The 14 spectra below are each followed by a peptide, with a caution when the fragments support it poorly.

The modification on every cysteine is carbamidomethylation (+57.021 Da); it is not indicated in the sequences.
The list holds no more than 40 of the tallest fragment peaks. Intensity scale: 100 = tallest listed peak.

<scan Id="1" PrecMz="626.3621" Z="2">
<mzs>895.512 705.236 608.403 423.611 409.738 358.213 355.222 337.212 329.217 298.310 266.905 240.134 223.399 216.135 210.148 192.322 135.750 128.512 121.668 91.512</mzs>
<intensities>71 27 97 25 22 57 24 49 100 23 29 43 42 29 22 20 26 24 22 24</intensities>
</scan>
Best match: ISGVPFLMIFK
Assignment confidence: 60%
Alternative assignments: something else, probability 40%
Observed mass: 1250.710 Da
Peak identities:
| m/z | ion |
|---|---|
| 895.512 | y7 |
| 240.134 | b3-H2O |

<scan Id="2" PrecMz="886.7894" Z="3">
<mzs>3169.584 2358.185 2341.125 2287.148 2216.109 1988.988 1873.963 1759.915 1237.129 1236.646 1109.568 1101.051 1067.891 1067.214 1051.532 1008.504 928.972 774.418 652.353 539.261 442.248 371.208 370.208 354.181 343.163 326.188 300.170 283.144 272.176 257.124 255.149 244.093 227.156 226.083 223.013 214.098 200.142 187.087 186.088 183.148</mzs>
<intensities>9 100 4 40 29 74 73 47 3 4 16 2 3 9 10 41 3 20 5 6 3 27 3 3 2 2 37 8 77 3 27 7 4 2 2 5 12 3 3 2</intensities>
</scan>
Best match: unassigned
Observed mass: 2657.346 Da

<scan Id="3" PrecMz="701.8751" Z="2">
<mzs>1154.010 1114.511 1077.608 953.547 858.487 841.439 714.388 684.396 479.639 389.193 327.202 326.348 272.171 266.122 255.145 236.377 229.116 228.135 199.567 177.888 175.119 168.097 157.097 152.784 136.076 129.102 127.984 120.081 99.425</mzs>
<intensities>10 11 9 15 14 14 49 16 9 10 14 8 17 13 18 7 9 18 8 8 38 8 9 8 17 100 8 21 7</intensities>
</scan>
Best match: no confident match
Observed mass: 1401.736 Da

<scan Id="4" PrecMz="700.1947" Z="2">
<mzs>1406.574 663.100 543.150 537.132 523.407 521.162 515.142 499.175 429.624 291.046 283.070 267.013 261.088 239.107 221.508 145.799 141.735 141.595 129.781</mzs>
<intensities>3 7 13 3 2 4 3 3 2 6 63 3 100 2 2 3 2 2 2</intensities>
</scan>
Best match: no peptide assigned
Observed mass: 1398.375 Da

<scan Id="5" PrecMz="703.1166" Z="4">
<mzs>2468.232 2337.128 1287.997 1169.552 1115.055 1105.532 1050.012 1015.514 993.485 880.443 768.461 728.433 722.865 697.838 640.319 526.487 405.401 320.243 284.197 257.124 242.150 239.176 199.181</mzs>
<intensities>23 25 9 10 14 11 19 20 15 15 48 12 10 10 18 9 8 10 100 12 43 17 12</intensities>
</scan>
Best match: no peptide assigned
Observed mass: 2808.437 Da

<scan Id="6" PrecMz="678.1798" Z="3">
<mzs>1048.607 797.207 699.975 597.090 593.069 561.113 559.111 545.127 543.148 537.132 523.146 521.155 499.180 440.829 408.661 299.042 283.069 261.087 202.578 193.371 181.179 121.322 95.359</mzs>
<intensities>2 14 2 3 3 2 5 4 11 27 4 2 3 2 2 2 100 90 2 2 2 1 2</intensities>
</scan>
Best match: unassigned
Observed mass: 2031.518 Da

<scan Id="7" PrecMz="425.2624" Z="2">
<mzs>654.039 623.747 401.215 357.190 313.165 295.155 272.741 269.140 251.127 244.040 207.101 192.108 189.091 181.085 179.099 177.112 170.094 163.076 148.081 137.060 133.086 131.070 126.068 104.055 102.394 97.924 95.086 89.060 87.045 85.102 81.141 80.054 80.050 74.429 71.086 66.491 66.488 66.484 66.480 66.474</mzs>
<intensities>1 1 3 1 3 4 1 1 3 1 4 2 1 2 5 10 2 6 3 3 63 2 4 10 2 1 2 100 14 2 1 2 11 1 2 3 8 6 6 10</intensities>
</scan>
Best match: unassigned
Observed mass: 848.510 Da

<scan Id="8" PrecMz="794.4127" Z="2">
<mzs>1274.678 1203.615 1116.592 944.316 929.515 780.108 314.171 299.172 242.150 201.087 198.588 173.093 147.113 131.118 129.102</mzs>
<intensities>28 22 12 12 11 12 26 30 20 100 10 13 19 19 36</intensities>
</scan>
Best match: EAIASGMQQQNVALK
Assignment confidence: 90%
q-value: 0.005 | Observed mass: 1586.811 Da
Peak identities:
| m/z | ion |
|---|---|
| 201.087 | b2 |
| 129.102 | y1-H2O |
| 314.171 | b3 |
| 1203.615 | y11 |
| 147.113 | y1 |
| 173.093 | a2 |
| 1116.592 | y10 |

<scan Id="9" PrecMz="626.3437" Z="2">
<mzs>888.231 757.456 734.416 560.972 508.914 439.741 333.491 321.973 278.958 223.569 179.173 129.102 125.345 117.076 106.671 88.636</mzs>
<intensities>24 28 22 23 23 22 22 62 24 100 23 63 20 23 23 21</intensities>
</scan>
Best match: KNHDAIAQNLK
Assignment confidence: 60%
Alternative assignments: something else, probability 40%
Observed mass: 1250.673 Da
Peak identities:
| m/z | ion |
|---|---|
| 129.102 | y1-H2O |
| 757.456 | y7 |

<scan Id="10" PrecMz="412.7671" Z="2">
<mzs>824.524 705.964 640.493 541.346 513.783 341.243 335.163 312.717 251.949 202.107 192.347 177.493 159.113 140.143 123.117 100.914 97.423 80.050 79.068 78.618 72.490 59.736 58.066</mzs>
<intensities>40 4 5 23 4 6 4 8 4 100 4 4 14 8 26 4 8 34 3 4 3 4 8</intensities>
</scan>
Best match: unknown
Observed mass: 823.520 Da

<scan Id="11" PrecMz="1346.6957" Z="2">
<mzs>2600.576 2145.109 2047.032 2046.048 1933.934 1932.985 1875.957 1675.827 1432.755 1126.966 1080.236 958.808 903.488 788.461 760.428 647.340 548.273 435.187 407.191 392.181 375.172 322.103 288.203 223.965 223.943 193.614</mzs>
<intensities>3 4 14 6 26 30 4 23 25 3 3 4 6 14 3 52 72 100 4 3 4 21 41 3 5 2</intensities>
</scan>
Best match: none found
Observed mass: 2691.377 Da

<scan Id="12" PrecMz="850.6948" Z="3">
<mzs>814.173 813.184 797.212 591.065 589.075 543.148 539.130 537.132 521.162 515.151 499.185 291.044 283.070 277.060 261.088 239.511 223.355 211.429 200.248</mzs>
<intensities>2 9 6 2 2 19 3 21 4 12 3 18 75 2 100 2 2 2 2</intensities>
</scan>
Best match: no peptide assigned
Observed mass: 2549.063 Da

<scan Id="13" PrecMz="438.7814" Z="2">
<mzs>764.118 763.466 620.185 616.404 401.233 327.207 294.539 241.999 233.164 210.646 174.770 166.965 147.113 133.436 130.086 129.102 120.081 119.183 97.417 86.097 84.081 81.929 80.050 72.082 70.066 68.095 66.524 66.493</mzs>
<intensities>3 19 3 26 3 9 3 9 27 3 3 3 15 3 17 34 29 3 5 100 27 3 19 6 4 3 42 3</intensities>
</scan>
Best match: LLLYLNK
Assignment confidence: 30%
Alternative assignments: something else, probability 70%
Observed mass: 875.548 Da
Peak identities:
| m/z | ion |
|---|---|
| 86.097 | imm. L/I |
| 129.102 | y1-H2O |
| 84.081 | imm. K-NH3 |
| 616.404 | b5 |
| 763.466 | y6 |
| 130.086 | y1-NH3 |
| 147.113 | y1 |

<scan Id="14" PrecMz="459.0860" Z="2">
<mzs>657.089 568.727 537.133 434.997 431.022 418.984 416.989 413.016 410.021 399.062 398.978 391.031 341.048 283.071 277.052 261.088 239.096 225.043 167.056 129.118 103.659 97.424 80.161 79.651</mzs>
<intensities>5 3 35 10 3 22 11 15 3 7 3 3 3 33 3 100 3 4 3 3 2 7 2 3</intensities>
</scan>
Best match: no confident match
Observed mass: 916.157 Da

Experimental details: Organism(s): Nitrososphaera viennensis EN76. Proteins were subjected to digestion with trypsin. Source instrument: Q Exactive Plus. Where isotope peaks gave a fragment's charge, it was converted to its singly charged m/z.